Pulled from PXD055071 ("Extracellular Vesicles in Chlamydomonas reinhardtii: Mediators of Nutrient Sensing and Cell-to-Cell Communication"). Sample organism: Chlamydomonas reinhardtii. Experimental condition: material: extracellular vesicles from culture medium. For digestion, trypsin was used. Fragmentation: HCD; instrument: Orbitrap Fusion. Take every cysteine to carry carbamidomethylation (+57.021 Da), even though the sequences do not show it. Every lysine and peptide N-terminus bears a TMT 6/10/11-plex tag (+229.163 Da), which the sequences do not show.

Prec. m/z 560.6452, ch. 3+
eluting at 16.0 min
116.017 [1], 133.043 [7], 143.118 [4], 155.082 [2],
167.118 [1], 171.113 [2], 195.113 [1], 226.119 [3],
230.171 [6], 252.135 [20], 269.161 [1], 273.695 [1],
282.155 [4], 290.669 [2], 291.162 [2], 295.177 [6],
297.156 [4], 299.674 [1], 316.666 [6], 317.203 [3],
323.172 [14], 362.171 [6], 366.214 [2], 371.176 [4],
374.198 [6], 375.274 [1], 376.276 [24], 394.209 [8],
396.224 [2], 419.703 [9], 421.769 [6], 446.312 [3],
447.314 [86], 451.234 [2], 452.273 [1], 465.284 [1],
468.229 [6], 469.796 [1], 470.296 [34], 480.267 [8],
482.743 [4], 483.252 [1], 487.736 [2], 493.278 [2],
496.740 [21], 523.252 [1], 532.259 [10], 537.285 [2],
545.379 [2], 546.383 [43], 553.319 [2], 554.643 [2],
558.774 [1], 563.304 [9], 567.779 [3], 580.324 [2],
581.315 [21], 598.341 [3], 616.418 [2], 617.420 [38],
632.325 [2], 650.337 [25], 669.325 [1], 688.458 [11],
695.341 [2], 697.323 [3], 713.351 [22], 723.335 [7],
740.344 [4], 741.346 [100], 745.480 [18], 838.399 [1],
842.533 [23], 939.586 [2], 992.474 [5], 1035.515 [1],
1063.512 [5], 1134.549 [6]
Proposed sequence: SYTCPPGAAVAK
Conf.: high, 99%
Precursor mass error: +1.2 ppm | Bonds covered: 11 of 11 | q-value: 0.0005 | Source protein: Kazal-like domain-containing protein (CHLRE_14g632450v5, A0A2K3CYT0) | Protein positions: 35-46 | Taxon: Chlamydomonas reinhardtii | Neutral mass: 1678.914 Da
What each peak is: 376.276 (y1 +K); 447.314 (y2 +A); 546.383 (y3 +V); 273.695 (y3^2); 617.420 (y4 +A); 688.458 (y5 +A); 745.480 (y6 +G); 842.533 (y7 +P); 421.769 (y7^2); 939.586 (y8 +P); 470.296 (y8^2); 317.203 (b1 +S); 480.267 (b2 +Y); 581.315 (b3 +T); 741.346 (b4 +C); 838.399 (b5 +P); 992.474 (b7 +PG); 1063.512 (b8 +A); 1134.549 (b9 +A); 563.304 (b3-H2O); 723.335 (b4-H2O); 452.273 (a2); 553.319 (a3); 713.351 (a4); 1035.515 (a8); 554.643 (precursor-H2O^3); 143.118 (AV-CO internal); 155.082 (PG internal); 167.118 (PP-CO internal); 171.113 (AV internal); 195.113 (PP internal); 226.119 (PGA internal); 252.135 (PPG internal); 297.156 (PGAA internal); 323.172 (PPGA internal); 394.209 (PPGAA internal); 396.224 (PGAAV internal); 493.278 (PPGAAV internal); 133.043 (immonium C(cam)); 230.171 (tag ion)